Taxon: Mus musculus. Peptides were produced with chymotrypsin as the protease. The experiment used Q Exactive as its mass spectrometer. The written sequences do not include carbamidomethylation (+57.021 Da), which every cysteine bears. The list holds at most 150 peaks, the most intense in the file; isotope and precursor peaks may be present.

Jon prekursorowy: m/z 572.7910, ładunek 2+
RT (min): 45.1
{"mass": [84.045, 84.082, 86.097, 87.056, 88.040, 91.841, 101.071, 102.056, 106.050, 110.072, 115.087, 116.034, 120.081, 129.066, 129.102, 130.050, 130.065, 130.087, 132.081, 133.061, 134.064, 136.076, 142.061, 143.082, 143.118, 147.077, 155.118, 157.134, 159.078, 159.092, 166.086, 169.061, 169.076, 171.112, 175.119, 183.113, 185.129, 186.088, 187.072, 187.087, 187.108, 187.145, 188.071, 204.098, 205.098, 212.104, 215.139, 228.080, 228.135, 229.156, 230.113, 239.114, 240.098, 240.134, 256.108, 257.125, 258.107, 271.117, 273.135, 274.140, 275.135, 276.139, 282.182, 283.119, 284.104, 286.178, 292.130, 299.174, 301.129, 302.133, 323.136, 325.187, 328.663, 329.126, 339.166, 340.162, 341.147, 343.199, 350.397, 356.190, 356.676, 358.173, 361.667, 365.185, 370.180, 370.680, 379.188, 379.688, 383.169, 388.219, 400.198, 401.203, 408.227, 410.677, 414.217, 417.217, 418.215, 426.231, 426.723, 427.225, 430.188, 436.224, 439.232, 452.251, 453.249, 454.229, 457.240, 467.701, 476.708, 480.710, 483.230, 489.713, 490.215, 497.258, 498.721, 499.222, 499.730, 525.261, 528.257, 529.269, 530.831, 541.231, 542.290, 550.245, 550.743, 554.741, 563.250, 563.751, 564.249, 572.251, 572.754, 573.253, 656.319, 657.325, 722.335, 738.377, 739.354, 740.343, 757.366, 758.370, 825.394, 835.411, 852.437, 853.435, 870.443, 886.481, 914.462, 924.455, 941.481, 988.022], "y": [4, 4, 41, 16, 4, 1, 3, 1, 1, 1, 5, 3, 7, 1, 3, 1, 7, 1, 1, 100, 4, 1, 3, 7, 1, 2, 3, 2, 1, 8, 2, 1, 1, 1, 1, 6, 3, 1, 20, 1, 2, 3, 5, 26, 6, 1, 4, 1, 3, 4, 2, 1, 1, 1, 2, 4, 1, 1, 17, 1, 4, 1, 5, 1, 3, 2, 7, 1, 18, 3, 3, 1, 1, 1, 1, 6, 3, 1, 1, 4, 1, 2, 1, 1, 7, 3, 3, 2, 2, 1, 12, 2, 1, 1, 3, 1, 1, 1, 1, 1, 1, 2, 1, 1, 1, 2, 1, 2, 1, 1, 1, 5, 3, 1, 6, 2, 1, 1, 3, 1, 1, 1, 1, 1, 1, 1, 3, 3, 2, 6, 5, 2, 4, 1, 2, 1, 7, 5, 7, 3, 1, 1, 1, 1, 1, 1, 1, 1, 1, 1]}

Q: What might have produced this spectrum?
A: {"NWVQQTLAAN": 0.99}

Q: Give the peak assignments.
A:
ion	m/z
immonium Q-17	84.045
immonium L/I	86.097
a1	87.056
immonium Q	101.071
int AA-28	115.087
y1-17	116.034
y1	133.061
y1 M+1	134.064
int AA	143.082
int LA-28	157.134
immonium W	159.092
int LA	185.129
y2-18	186.088
y2-17	187.072
int TL-28	187.145
y2	204.098
int QT-18	212.104
int TL	215.139
int VQ	228.135
int QT	230.113
y3-18	257.125
y3-17	258.107
a2	273.135
a2 M+1	274.140
y3	275.135
y3 M+1	276.139
b2-18	283.119
b2-17	284.104
int TLA	286.178
b2	301.129
b2 M+1	302.133
int QTL-18	325.187
int QQT-18	340.162
int QTL	343.199
int QQT	358.173
b3-17	383.169
y4	388.219
b3	400.198
b3 M+1	401.203
int WVQ	414.217
int VQQT	457.240
b4	528.257
b5	656.319
b5 M+1	657.325
b6-18	739.354
b6-17	740.343
b6	757.366
b6 M+1	758.370
b7-18	852.437
b7-18 M+1	853.435
b7	870.443
b8-17	924.455
b8	941.481